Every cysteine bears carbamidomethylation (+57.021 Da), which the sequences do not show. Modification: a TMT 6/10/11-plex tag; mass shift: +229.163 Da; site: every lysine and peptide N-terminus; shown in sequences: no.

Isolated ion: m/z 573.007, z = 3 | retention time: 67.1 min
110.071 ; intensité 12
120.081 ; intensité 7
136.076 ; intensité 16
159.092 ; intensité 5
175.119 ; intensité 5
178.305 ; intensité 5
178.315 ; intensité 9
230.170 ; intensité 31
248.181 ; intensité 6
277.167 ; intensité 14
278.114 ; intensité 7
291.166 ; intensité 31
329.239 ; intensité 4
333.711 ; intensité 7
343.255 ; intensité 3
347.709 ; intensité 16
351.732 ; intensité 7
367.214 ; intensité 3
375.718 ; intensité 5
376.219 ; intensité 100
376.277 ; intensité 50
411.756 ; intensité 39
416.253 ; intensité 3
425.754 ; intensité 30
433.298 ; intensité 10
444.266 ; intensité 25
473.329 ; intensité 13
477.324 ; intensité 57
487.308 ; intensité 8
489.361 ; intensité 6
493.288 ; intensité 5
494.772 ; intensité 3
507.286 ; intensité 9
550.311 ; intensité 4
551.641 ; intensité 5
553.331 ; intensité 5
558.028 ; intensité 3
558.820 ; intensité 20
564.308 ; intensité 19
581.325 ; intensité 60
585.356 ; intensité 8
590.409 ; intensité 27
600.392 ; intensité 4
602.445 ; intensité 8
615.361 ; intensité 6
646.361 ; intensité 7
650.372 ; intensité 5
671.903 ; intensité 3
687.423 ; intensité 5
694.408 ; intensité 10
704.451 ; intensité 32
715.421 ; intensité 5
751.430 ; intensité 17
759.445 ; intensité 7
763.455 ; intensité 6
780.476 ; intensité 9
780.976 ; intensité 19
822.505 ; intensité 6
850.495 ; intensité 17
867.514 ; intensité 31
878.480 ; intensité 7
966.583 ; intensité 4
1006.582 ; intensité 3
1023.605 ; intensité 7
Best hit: VDHLGVYNLTK [very high]
Calculated mass: 1715.9976 Da
Intensity explained: 69%
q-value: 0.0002
Stretches of unproven order: none
Ion assignments:
110.071 ; intensité 12 [imm. H]
120.081 ; intensité 7 [n/a]
136.076 ; intensité 16 [imm. Y]
159.092 ; intensité 5 [n/a]
175.119 ; intensité 5 [n/a]
178.305 ; intensité 5 [n/a]
178.315 ; intensité 9 [n/a]
230.170 ; intensité 31 [intact tag]
248.181 ; intensité 6 [n/a]
277.167 ; intensité 14 [n/a]
278.114 ; intensité 7 [internal YN]
291.166 ; intensité 31 [b3^2+]
329.239 ; intensité 4 [b1]
333.711 ; intensité 7 [n/a]
343.255 ; intensité 3 [n/a]
347.709 ; intensité 16 [b4^2+]
351.732 ; intensité 7 [n/a]
367.214 ; intensité 3 [b5-18^2+]
375.718 ; intensité 5 [n/a]
376.219 ; intensité 100 [b5^2+]
376.277 ; intensité 50 [y1]
411.756 ; intensité 39 [n/a]
416.253 ; intensité 3 [n/a]
425.754 ; intensité 30 [b6^2+]
433.298 ; intensité 10 [n/a]
444.266 ; intensité 25 [b2]
473.329 ; intensité 13 [n/a]
477.324 ; intensité 57 [y2]
487.308 ; intensité 8 [n/a]
489.361 ; intensité 6 [n/a]
493.288 ; intensité 5 [n/a]
494.772 ; intensité 3 [n/a]
507.286 ; intensité 9 [b7^2+]
550.311 ; intensité 4 [n/a]
551.641 ; intensité 5 [n/a]
553.331 ; intensité 5 [a3]
558.028 ; intensité 3 [n/a]
558.820 ; intensité 20 [n/a]
564.308 ; intensité 19 [b8^2+]
581.325 ; intensité 60 [b3]
585.356 ; intensité 8 [n/a]
590.409 ; intensité 27 [y3]
600.392 ; intensité 4 [n/a]
602.445 ; intensité 8 [n/a]
615.361 ; intensité 6 [n/a]
646.361 ; intensité 7 [n/a]
650.372 ; intensité 5 [n/a]
671.903 ; intensité 3 [n/a]
687.423 ; intensité 5 [y4-17]
694.408 ; intensité 10 [b4]
704.451 ; intensité 32 [y4]
715.421 ; intensité 5 [n/a]
751.430 ; intensité 17 [b5]
759.445 ; intensité 7 [n/a]
763.455 ; intensité 6 [n/a]
780.476 ; intensité 9 [n/a]
780.976 ; intensité 19 [n/a]
822.505 ; intensité 6 [a6]
850.495 ; intensité 17 [b6]
867.514 ; intensité 31 [y5]
878.480 ; intensité 7 [n/a]
966.583 ; intensité 4 [y6]
1006.582 ; intensité 3 [y7-17]
1023.605 ; intensité 7 [y7]

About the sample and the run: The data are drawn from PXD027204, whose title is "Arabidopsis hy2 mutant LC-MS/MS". Sample from Arabidopsis thaliana. The sample: strain: Col-4; material: seedlings; genotype: wild type; medium: half-strength Murashige and Skoog, 1% sucrose, agar; fraction: 5. Proteins were cut into peptides with trypsin. Fragmentation by HCD; spectra measured on Orbitrap Fusion Lumos.